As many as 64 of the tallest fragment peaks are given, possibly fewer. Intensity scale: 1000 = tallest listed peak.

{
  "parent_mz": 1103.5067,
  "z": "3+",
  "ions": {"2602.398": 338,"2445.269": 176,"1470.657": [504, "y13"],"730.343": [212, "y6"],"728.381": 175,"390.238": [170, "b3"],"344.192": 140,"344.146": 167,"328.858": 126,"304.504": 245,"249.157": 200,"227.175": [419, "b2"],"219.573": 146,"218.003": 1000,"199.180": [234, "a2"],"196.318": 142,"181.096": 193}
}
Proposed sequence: ILYLDSSEICFPTVPGCPGAWDVDSENPQR
Est. probability: 0.60
Precursor neutral mass: 3307.498 Da

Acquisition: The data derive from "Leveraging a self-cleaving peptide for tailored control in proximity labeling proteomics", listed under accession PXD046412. Origin (species): Homo sapiens. Sample details: material: cells; extract: streptavidin pull-down of biotinylated proteins. Peptides were generated by digestion with trypsin. MS/MS acquired on Q Exactive HF. Note that fragments of known charge are reported as if singly charged.